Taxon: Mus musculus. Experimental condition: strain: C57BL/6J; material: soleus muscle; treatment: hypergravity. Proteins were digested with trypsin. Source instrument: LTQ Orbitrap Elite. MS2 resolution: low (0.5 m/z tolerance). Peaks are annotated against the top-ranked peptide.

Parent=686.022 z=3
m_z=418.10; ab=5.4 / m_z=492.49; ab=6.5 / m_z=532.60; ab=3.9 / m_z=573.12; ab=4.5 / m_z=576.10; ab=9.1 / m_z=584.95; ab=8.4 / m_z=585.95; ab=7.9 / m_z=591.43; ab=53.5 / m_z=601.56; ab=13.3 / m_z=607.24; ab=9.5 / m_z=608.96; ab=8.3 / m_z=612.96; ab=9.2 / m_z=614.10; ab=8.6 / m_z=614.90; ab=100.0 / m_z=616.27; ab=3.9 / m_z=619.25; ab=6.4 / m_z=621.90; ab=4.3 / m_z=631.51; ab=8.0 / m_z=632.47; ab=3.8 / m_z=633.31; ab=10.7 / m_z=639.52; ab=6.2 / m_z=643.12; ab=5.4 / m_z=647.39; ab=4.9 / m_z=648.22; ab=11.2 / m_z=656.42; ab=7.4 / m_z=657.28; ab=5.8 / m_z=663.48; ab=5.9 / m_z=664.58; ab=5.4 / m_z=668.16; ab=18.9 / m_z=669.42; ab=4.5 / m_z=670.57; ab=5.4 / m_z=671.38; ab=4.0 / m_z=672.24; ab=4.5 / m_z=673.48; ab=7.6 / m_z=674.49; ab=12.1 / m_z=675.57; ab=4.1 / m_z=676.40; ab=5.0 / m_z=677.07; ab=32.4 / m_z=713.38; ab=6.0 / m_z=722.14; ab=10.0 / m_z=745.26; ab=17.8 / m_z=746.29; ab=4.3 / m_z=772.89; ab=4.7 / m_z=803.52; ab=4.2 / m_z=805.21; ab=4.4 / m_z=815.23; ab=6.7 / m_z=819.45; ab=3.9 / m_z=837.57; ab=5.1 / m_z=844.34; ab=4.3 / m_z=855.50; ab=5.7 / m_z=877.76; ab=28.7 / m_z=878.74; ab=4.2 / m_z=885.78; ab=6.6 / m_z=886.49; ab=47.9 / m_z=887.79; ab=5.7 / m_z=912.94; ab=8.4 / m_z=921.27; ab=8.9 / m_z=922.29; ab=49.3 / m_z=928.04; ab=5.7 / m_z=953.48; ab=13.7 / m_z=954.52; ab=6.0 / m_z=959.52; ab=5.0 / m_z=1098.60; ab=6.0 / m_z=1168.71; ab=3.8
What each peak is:
- y6, 745.26
- y7 +V, 844.34
- y8 +D, 959.52
- y10^2+ +GK[+57.0215], 601.56
- y15^2+, 877.76
- y16^2+ +T, 928.04
- b8, 855.50
- b11^2+ +GK[+57.0215]D, 607.24
- b12^2+ +V, 656.42
- b13^2+ or b7-H2O, 722.14
- y6 iso1, 746.29
Candidate: SNTPIKVDGK[+57.0215]DVMPEVNR
Conf.: moderate
Also possible: SNTPIKVDGKD[+57.0215]VMPEVNR (very low)
The doubt is over which residue is modified.